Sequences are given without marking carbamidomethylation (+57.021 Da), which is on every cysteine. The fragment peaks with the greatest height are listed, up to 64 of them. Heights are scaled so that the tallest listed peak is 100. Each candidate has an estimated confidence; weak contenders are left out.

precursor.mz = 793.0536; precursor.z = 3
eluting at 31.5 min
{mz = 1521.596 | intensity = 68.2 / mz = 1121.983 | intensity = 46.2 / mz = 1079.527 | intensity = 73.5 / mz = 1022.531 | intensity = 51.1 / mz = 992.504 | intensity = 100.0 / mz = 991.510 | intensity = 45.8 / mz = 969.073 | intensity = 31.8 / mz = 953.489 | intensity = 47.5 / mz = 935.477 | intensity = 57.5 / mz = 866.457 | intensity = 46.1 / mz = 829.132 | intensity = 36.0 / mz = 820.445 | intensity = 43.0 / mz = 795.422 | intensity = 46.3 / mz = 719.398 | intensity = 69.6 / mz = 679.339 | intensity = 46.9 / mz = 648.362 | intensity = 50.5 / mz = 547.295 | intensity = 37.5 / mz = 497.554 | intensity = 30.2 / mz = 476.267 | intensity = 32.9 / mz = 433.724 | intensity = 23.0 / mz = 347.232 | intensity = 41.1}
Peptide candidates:
1. TPAPVVTEASSEESGN[+0.9840]TATAESIK (0.80)
2. TPAPVVTEASSEESGNTATAESIK with an M+1 precursor (0.05)
The extra dalton could be deamidation or an isotope peak.
Peak labels (top candidate):
347.23	y3
476.27	y4
648.36	y6
719.40	y7
795.42	b8
820.45	y8
866.46	b9
935.48	y9
953.49	b10
992.50	y10
1022.53	b11-18
1079.53	y11

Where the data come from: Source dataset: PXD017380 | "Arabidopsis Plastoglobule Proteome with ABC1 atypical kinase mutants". The material is from Arabidopsis thaliana. The proteins underwent trypsin digestion. Instrument = Q Exactive.